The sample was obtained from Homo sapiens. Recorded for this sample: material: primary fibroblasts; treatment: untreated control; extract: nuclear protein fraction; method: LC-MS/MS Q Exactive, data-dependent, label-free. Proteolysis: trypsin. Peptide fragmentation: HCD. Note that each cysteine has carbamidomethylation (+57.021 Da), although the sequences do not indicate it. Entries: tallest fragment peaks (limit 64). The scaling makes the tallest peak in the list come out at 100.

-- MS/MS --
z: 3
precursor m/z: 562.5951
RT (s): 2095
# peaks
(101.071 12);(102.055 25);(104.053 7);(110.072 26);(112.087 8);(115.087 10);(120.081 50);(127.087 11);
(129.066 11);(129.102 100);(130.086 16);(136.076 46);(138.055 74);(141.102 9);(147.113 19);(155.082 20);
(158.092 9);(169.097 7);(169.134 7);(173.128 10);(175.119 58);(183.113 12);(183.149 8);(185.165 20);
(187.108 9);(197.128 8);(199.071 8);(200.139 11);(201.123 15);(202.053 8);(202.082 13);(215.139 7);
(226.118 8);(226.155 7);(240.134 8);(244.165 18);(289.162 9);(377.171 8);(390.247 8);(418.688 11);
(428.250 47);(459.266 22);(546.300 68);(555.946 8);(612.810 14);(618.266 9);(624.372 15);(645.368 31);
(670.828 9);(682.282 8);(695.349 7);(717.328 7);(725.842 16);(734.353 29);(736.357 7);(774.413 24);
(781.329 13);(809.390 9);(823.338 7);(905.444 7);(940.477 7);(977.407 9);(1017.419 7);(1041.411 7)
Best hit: AM[+15.9949]QDRYMEVSGNLR
Reliability: 0.99
Other candidates: -
Backbone bonds with an ion: 9 of 13
Source protein: Splicing factor 3A subunit 3 (SF3A3, Q12874)
Explained peaks:
101.071  Q immonium
102.055  E immonium
104.053  M immonium
112.087  R-NH3 immonium
136.076  Y immonium
155.082  b2-CH4SO
158.092  y1-NH3
175.119  y1
459.266  y4
546.300  y5
612.810  y10 2+
618.266  b5
645.368  y6
717.328  b6-CH4SO
725.842  y12-NH3 2+
734.353  y12 2+
774.413  y7
781.329  b6
905.444  y8
977.407  b8-CH4SO
1041.411  b8